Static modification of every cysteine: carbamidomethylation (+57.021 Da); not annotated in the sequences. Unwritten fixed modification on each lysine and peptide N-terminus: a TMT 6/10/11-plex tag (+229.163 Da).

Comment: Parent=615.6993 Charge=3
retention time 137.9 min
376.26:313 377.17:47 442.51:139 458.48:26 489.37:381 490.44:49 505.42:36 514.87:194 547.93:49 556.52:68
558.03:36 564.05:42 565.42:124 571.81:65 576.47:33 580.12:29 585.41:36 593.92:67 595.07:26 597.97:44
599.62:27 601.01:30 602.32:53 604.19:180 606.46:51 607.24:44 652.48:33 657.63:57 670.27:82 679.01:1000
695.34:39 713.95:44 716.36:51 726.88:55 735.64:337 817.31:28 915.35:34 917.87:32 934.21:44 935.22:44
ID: QNLESNLTNLIK (confidence 99%)
Elemental formula: C75[13C]8H143N19[15N]2O25
Error: -0.7 ppm
Matched intensity: 66%
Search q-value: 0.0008
From protein: E3 ubiquitin-protein ligase Midline-1 (MID1, O15344)
Protein positions: 221-232
Taxon: Homo sapiens
Neutral mass: 1844.076 Da
Order not fixed by the main ion series: Q1-N6
Fragment assignments: 679.01 [b10^2+], 489.37 [y2], 735.64 [b11^2+], 376.26 [y1], 514.87 [b7^2+], 565.42 [b8^2+], 670.27 [b10-18^2+ or b10-17^2+], 602.32 [y3], 716.36 [y4], 490.44 [y2 iso1], 377.17 [y1 iso1], 915.35 [b6], 817.31 [y5]

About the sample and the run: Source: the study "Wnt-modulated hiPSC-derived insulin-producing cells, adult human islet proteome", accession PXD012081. Sample species: Homo sapiens. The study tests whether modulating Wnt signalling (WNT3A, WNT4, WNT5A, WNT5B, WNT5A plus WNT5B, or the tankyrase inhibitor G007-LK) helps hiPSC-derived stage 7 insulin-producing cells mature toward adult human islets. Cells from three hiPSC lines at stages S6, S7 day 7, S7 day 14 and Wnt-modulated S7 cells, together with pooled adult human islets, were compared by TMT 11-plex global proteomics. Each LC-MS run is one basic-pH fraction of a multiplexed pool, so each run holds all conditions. Sample conditions: run type: fraction series; material: hiPSC-derived pancreatic endocrine cells and adult pancreatic islets (mixed in TMT pool); extract: basic pH reversed-phase peptide fraction. The proteins had been digested by trypsin. The instrument was Orbitrap Fusion, and the fragmentation method was CID. Fragment masses are of low resolution, good to about 0.5 m/z.